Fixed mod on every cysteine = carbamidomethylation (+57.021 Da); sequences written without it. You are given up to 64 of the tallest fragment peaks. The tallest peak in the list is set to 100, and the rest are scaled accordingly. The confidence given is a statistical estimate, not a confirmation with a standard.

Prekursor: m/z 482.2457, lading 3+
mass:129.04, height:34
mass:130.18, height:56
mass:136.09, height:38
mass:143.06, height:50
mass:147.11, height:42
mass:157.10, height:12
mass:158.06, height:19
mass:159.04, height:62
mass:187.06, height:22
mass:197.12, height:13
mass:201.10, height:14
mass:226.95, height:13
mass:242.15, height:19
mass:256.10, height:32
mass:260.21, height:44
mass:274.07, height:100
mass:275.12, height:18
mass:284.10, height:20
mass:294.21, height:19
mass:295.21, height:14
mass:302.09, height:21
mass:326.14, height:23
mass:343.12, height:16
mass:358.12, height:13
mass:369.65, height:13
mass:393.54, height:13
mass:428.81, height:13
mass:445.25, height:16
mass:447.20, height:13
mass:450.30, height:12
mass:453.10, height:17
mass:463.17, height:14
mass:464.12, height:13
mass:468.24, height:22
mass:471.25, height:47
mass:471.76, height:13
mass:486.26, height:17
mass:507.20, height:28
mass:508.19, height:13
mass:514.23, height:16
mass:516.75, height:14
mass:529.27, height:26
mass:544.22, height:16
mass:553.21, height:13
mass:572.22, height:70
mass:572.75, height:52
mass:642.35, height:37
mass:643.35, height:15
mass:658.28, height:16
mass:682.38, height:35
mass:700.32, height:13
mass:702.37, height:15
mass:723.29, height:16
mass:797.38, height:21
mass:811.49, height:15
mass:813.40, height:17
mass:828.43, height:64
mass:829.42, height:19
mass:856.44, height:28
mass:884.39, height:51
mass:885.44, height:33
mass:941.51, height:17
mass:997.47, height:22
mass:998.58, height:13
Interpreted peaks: 129.04 [y1-H2O] | 147.11 [y1] | 159.04 [imm(W)] | 242.15 [y2-H2O] | 260.21 [y2] | 274.07 [a2] | 284.10 [b2-H2O] | 302.09 [b2] | 468.24 [y4-H2O] | 471.25 [y7++] | 486.26 [y4] | 572.22 [y9++] | 642.35 [y5] | 643.35 [y5 13C] | 828.43 [y6] | 829.42 [y6 13C] | 941.51 [y7]
Possible sequences:
- DWSDLWRPELK: 99%
PTMs: none; Elemental formula: C67H97N17O19; Error: +0.4 ppm; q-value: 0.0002; From protein: Periplasmic polyamine-binding protein of ABC transporter (Tery_2833, Q110R7); Organism: Trichodesmium erythraeum; Order not fixed by the main ion series: D1-W2, S3-D4, P8-E9

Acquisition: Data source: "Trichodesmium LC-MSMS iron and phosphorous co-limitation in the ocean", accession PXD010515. In terms of species, the sample is from Trichodesmium erythraeum IMS101. Recorded for this sample: strain: IMS101. The proteins underwent trypsin digestion. Instrument | Orbitrap Fusion. Fragment m/z values are accurate only to about 0.5.